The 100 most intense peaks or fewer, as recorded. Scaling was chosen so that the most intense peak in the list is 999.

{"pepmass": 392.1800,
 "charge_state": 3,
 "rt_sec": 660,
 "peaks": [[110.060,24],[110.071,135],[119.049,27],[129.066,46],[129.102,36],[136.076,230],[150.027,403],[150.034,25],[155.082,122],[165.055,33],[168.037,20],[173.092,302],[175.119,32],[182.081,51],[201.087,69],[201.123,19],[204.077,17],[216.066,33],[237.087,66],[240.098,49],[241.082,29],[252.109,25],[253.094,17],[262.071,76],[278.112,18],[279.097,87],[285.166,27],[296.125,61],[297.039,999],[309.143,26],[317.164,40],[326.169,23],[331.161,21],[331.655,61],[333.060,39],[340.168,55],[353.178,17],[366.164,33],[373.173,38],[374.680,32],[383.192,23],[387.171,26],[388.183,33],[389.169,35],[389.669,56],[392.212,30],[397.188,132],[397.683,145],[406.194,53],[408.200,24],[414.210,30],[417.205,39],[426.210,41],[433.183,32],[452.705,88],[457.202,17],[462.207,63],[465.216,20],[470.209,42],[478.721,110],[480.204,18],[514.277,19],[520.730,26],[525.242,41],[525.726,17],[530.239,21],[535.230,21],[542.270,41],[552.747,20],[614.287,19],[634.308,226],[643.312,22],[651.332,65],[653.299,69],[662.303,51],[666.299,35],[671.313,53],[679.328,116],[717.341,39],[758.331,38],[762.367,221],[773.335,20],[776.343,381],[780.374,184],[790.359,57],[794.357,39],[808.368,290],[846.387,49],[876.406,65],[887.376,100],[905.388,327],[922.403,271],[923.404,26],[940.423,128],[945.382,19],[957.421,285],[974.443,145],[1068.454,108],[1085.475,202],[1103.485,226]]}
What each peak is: y1 (182.081), y2 (296.125), y3 (433.183), y5 (717.341), y6 (846.387), y7 (974.443), y8 (1103.485), b2 (201.087), b5 (614.287), y2-18 (278.112), y2-17 (279.097), y7-17 (957.421), y7-18^2+ (478.721), y8-18 (1085.475), a2 (173.092), QER internal (414.210), QERQ internal (542.270), imm(H) (110.071), imm(Y) (136.076)
Matches: {"AEQERQHNY": 0.99}
Modified residues: none; Chemical formula: C48H71N17O18; Theoretical neutral mass: 1173.5163 Da; Mass error: +1.6 ppm; Explained intensity: 25%; Bonds covered: 8 of 8; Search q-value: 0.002; Protein's organism: Homo sapiens; Order not shown by the fragments: none

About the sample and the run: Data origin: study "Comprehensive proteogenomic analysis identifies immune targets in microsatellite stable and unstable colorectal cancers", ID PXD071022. The sample was sourced from Homo sapiens. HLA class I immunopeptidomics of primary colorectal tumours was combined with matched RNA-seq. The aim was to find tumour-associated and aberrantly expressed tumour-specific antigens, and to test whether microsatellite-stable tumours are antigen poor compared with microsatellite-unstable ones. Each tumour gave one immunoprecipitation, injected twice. Conditions of this sample: material: primary tumor tissue (colon); clinical group: colorectal adenocarcinoma; extract: HLA class I peptides (W6/32 immunoprecipitation). Digestion protocol: none (no protease). Acquired on Orbitrap Ascend.